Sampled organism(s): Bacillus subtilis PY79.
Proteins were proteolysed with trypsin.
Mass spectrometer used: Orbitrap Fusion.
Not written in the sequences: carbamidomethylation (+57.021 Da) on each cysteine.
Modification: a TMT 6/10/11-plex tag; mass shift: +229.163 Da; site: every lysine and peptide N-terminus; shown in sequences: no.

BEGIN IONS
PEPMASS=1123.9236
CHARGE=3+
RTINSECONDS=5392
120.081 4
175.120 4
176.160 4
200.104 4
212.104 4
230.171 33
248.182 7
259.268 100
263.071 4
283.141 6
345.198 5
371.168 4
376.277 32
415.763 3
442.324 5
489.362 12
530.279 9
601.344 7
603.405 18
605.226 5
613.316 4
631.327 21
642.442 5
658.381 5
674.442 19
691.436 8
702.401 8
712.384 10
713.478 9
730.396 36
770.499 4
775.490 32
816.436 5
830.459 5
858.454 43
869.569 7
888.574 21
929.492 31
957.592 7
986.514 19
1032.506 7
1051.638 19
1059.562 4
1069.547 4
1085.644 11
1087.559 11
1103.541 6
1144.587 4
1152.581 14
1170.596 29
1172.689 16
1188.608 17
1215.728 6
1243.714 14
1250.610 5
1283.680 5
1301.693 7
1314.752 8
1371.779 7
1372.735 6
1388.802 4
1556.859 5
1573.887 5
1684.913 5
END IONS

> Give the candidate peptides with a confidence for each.
N[Deamidated]GQTVQAGTTIAQTIDM[Oxidation]DNLYITANIK 99%

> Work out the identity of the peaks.
ion	m/z
QA internal	200.104
tag ion	230.171
DM[Oxidation] internal	263.071
b1	345.198
y1	376.277
y2	489.362
b3	530.279
y3	603.405
b4-18	613.316
b4	631.327
y4	674.442
a5	702.401
b5-18	712.384
b5	730.396
y5	775.490
a6	830.459
b6	858.454
y6	888.574
b7	929.492
b8	986.514
y7	1051.638
a9	1059.562
b9-18	1069.547
b9	1087.559
b10-18	1170.596
b10	1188.608
b11-18	1283.680
b11	1301.693
b12	1372.735

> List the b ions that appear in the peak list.
b1, b3, b4, b5, b6, b7, b8, b9, b10, b11 and b12.